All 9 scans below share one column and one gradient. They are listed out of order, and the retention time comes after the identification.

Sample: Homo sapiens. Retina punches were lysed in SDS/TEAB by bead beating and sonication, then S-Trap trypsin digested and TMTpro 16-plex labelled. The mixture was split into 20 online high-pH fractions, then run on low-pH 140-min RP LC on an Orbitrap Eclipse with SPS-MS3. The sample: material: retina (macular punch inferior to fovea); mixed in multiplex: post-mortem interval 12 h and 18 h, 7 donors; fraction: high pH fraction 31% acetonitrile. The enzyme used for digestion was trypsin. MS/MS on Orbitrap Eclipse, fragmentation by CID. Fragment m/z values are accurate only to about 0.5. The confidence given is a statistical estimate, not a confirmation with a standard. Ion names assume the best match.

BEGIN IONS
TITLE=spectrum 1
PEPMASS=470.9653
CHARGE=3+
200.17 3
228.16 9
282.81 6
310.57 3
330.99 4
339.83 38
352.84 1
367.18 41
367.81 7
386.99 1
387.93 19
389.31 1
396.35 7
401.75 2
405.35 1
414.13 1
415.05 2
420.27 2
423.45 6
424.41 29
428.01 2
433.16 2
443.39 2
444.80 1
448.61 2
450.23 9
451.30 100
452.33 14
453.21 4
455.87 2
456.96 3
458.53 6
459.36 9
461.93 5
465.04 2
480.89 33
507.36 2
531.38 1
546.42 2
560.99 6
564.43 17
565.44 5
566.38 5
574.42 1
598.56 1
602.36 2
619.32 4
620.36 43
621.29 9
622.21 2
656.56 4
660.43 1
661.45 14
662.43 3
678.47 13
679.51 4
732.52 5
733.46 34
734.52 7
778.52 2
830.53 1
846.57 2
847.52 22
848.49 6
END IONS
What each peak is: 451.30 -> y(1); 620.36 -> b(3); 367.18 -> b(4)^2; 339.83 -> y(3)^2; 733.46 -> b(4); 480.89 -> b(6)^2; 424.41 -> b(5)^2; 847.52 -> b(5); 387.93 -> y(4)-NH3^2; 564.43 -> y(2); 452.33 -> y(1) isotope; 661.45 -> y(3)-NH3; 678.47 -> y(3); 621.29 -> b(3) isotope; 734.52 -> b(4) isotope; 396.35 -> y(4)^2; 282.81 -> y(2)^2; 848.49 -> b(5) isotope; 565.44 -> y(2) isotope; 679.51 -> y(3) isotope; 662.43 -> y(3)-NH3 isotope
Rank 1: (+304.21)-DSLINLK(+304.21)
Estimated confidence: high, 99%
tR = 59.8 min

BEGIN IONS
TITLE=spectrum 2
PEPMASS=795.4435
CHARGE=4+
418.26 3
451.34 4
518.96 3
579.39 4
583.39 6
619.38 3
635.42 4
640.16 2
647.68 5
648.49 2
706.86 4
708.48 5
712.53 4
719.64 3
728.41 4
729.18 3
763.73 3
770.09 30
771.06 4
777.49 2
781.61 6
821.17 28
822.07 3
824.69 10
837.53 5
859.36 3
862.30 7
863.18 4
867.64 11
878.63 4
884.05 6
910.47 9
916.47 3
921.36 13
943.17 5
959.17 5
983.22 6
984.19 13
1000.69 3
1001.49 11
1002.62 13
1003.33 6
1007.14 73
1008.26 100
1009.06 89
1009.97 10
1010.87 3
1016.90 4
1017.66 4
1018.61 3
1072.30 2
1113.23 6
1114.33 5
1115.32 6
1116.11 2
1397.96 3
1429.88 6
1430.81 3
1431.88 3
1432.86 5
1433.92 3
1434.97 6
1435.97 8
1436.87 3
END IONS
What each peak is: 1007.14 -> y(11)^2; 770.09 -> b(7)^2; 821.17 -> y(8)^2; 921.36 -> y(14)^3; 867.64 -> b(13)^3; 824.69 -> b(12)^3; 910.47 -> b(14)^3; 943.17 -> y(10)^2; 837.53 -> y(4); 708.48 -> y(3); 579.39 -> y(2); 451.34 -> y(1); 878.63 -> y(9)^2; 418.26 -> b(1); 1072.30 -> y(12)^2
Rank 1: (+304.21)-LWK(+304.21)EEEDGQWK(+304.21)EEQK(+304.21)
Estimated confidence: high, 99%
tR = 57.8 min

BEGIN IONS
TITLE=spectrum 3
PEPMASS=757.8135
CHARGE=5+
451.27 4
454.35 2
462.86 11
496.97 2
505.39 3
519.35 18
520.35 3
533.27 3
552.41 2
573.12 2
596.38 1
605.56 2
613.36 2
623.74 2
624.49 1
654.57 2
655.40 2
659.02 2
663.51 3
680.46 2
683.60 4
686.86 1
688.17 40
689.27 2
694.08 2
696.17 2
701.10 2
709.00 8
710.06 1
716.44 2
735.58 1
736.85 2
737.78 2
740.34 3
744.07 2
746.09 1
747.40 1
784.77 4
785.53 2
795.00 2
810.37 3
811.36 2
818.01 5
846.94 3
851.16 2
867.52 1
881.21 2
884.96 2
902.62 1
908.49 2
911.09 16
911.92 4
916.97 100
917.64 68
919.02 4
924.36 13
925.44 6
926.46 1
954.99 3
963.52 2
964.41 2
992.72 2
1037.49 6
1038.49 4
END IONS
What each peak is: 916.97 -> y(23)^3; 519.35 -> b(6)^2; 911.09 -> y(23)-H2O^3 or y(23)-NH3^3; 924.36 -> b(5); 462.86 -> b(5)^2; 709.00 -> y(10)^2; 1037.49 -> b(6); 925.44 -> b(5) isotope; 1038.49 -> b(6) isotope; 451.27 -> y(1); 533.27 -> b(2); 810.37 -> b(4); 623.74 -> y(8)^2; 811.36 -> b(4) isotope
Rank 1: (+304.21)-LDYNNIPTVVFSHPPIGTVGLTEDEAIHK(+304.21)
Estimated confidence: high, 99%
tR = 85.0 min

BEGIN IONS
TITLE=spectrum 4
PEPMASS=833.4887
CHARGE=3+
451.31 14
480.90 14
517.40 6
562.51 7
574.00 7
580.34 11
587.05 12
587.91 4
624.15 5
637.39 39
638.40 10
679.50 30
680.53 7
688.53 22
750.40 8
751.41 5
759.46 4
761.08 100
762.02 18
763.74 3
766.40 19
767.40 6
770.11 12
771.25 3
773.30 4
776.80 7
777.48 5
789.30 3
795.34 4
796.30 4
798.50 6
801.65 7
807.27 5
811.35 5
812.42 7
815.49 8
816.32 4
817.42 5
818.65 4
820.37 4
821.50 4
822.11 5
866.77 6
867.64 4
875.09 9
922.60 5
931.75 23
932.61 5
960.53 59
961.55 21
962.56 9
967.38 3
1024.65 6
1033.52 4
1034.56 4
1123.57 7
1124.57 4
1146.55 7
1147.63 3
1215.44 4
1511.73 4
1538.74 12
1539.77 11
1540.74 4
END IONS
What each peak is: 761.08 -> b(11)-H2O^2; 960.53 -> y(6); 637.39 -> y(3); 679.50 -> b(10)-H2O^2; 931.75 -> b(14)^2; 688.53 -> b(10)^2; 961.55 -> y(6) isotope; 766.40 -> b(4); 480.90 -> y(6)^2; 451.31 -> y(1); 1538.74 -> b(11); 770.11 -> b(11)^2; 1539.77 -> b(11) isotope; 580.34 -> y(2); 638.40 -> y(3) isotope; 875.09 -> b(13)^2; 750.40 -> y(4); 1146.55 -> b(8); 1123.57 -> y(7); 574.00 -> b(8)^2; 1024.65 -> b(16)^2; 517.40 -> b(7)^2; 767.40 -> b(4) isotope; 751.41 -> y(4) isotope; 1033.52 -> b(7); 1124.57 -> y(7) isotope; 1147.63 -> b(8) isotope
Rank 1: (+42.01)-AGYK(+304.21)PVAIQTYPILGEK(+304.21)
Estimated confidence: high, 99%
tR = 78.9 min

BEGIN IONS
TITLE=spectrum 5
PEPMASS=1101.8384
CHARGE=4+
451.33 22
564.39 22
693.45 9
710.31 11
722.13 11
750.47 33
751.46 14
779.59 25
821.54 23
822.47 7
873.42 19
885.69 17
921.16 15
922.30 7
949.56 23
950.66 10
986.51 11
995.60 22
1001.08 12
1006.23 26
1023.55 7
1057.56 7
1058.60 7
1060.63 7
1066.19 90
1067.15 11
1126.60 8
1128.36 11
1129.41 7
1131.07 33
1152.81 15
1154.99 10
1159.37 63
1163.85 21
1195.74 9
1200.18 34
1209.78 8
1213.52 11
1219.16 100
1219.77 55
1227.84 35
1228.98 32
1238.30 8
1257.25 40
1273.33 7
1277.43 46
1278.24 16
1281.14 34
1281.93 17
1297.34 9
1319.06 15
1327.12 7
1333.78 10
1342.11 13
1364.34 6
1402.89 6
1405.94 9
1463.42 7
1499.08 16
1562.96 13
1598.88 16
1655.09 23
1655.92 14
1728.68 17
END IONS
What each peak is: 1277.43 -> b(21)^2; 1227.84 -> b(20)^2; 750.47 -> y(4); 1131.07 -> y(18)-H2O^2; 1006.23 -> b(16)^2; 779.59 -> b(11)^2; 1655.09 -> b(28)^2 or b(12); 949.56 -> y(6); 821.54 -> y(5); 451.33 -> y(1); 564.39 -> y(2); 1163.85 -> b(19)^2; 885.69 -> b(13)^2; 1728.68 -> b(29)^2; 1499.08 -> b(25)^2; 921.16 -> b(14)^2; 751.46 -> y(4) isotope; 1342.11 -> b(22)^2; 1562.96 -> b(26)^2; 722.13 -> b(10)^2; 1128.36 -> b(18)^2; 950.66 -> y(6) isotope; 1405.94 -> b(23)^2; 693.45 -> y(3); 1209.78 -> y(8); 1463.42 -> b(24)^2; 822.47 -> y(5) isotope
Rank 1: (+304.21)-MLVVLLQANRDPDAGIDEAQVEQDAQALFQAGELK(+304.21)
Estimated confidence: high, 99%
tR = 114.7 min

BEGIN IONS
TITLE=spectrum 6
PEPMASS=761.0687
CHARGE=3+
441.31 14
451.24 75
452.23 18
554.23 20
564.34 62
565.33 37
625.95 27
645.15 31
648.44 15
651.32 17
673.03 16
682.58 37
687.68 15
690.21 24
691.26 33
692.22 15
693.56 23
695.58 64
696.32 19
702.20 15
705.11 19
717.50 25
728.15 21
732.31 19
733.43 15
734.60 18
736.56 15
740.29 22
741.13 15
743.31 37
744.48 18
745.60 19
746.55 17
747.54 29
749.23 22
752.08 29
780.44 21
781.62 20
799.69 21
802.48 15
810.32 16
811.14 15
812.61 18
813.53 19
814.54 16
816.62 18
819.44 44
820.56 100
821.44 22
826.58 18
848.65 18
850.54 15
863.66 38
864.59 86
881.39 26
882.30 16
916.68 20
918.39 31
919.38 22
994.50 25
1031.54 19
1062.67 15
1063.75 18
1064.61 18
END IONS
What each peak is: 864.59 -> b(12)^2; 819.44 -> y(6); 682.58 -> b(9)^2; 691.26 -> y(5); 918.39 -> y(7); 625.95 -> b(8)^2; 881.39 -> b(5); 994.50 -> b(6); 919.38 -> y(7) isotope; 780.44 -> b(4); 554.23 -> y(4); 1031.54 -> y(8); 651.32 -> b(3); 882.30 -> b(5) isotope; 692.22 -> y(5) isotope
Rank 1: (+304.21)-AQFETLQQLVQHYSER
Estimated confidence: high, 99%
tR = 80.8 min

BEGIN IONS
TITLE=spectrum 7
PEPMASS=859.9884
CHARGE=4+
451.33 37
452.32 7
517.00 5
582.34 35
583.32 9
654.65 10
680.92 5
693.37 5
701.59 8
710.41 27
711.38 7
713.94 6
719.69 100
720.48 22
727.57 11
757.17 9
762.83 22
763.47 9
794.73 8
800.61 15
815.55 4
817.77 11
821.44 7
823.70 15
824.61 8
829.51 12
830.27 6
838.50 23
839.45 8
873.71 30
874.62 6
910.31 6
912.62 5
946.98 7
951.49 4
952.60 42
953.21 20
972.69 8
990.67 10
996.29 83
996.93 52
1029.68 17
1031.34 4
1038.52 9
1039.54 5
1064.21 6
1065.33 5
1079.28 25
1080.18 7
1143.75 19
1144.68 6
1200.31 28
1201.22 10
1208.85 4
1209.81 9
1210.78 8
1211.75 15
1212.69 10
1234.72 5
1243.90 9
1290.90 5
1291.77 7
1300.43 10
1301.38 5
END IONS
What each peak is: 719.69 -> b(7)^2; 451.33 -> y(1); 582.34 -> y(2); 873.71 -> b(10)^2; 1200.31 -> b(16)^2; 710.41 -> y(3); 1079.28 -> b(14)^2; 838.50 -> y(4); 1143.75 -> b(15)^2; 1029.68 -> b(13)^2; 1300.43 -> b(18)^2; 583.32 -> y(2) isotope; 1038.52 -> y(6); 1243.90 -> b(17)^2 or y(19)-H2O^2; 972.69 -> b(12)^2; 839.45 -> y(4) isotope; 711.38 -> y(3) isotope; 821.44 -> y(4)-NH3; 452.32 -> y(1) isotope; 1234.72 -> b(17)-H2O^2; 517.00 -> b(4)^2; 693.37 -> y(3)-NH3; 1039.54 -> y(6) isotope; 1290.90 -> b(6)-H2O; 951.49 -> y(5)
Rank 1: (+304.21)-VK(+304.21)PVFEEPPNPTNVEISLQQMK(+304.21)
Estimated confidence: high, 99%
tR = 80.5 min

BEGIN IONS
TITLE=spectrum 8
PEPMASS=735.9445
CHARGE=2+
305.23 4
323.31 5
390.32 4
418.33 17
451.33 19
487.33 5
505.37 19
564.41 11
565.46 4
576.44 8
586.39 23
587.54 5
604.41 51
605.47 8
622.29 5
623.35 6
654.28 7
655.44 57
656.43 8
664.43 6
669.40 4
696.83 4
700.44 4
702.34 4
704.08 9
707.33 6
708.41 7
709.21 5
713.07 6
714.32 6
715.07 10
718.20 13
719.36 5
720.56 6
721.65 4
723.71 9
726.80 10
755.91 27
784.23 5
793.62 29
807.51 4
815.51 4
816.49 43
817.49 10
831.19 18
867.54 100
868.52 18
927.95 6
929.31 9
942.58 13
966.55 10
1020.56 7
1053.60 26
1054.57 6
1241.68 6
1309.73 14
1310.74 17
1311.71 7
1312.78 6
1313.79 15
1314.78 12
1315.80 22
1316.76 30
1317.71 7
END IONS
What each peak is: 867.54 -> y(5); 655.44 -> y(3); 604.41 -> b(3); 816.49 -> b(5); 1053.60 -> y(7); 586.39 -> b(3)-H2O; 505.37 -> b(2); 451.33 -> y(1); 868.52 -> y(5) isotope; 418.33 -> b(1); 966.55 -> y(6); 726.80 -> prec-H2O^2; 817.49 -> b(5) isotope; 605.47 -> b(3) isotope; 656.43 -> y(3) isotope; 576.44 -> a(3); 1020.56 -> b(7); 1054.57 -> y(7) isotope; 587.54 -> b(3)-H2O isotope; 487.33 -> b(2)-H2O; 390.32 -> a(1)
Rank 1: (+304.21)-LSVPDGFK(+304.21)
Estimated confidence: fairly high, 95%
tR = 63.3 min

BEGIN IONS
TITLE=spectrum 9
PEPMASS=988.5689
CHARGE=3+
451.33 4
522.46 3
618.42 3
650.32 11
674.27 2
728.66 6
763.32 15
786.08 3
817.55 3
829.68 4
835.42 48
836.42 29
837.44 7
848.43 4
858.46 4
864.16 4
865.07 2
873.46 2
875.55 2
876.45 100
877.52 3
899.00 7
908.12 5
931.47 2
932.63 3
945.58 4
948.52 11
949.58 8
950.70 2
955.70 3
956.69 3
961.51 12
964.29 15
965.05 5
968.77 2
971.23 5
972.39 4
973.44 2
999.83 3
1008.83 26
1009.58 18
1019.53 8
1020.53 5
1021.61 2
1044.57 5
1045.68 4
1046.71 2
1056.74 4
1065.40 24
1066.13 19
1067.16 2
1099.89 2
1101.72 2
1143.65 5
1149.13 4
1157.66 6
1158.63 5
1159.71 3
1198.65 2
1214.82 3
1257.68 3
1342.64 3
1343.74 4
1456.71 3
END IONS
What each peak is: 835.42 -> y(5); 836.42 -> y(5) isotope; 1008.83 -> b(17)^2; 1065.40 -> b(18)^2; 964.29 -> b(16)-H2O^2; 948.52 -> y(6); 949.58 -> y(6) isotope; 1019.53 -> y(7); 1157.66 -> b(8); 1020.53 -> y(7) isotope; 1044.57 -> b(7); 451.33 -> y(1); 786.08 -> b(12)^2; 1214.82 -> b(9); 618.42 -> b(3); 875.55 -> y(14)^2
Rank 1: (+304.21)-TVLGQQILGQLDSSSLALPSEAK(+304.21)
Estimated confidence: high, 99%
tR = 93.6 min